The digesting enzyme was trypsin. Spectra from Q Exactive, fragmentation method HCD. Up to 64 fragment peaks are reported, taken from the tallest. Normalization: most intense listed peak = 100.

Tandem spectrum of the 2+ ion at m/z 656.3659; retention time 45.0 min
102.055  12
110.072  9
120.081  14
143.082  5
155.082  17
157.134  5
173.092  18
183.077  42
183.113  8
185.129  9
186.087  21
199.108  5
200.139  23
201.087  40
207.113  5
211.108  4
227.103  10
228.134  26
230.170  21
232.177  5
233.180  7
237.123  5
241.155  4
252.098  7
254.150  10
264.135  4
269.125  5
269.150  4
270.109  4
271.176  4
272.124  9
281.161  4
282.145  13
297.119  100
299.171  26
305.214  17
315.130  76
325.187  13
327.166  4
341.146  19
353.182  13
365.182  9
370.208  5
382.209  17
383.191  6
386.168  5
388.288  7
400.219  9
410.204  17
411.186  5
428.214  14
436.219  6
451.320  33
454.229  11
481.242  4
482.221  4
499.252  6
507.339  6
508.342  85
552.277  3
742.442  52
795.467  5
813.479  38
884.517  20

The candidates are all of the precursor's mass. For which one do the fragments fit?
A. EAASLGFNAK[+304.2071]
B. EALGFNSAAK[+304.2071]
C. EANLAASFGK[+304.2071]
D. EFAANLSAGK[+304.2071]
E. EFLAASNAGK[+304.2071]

Option C.

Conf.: secure, 99%
Marked peaks: 102.06 is a1 | 120.08 is imm(F) | 143.08 is int(AA) | 157.13 is int(LA-28) | 173.09 is a2 | 183.08 is b2-18 | 185.13 is int(LA) | 186.09 is int(AN) | 200.14 is int(NL-28) | 201.09 is b2 | 228.13 is int(NL) | 297.12 is b3-18 | 299.17 is int(ANL) | 305.21 is intact tag | 315.13 is b3 | 370.21 is int(ANLA) | 400.22 is a4 | 410.20 is b4-18 | 411.19 is b4-17 | 428.21 is b4 | 451.32 is y1 | 481.24 is b5-18 | 482.22 is b5-17 | 499.25 is b5 | 508.34 is y2 | 552.28 is b6-18 | 742.44 is y4 | 795.47 is y5-18 | 813.48 is y5 | 884.52 is y6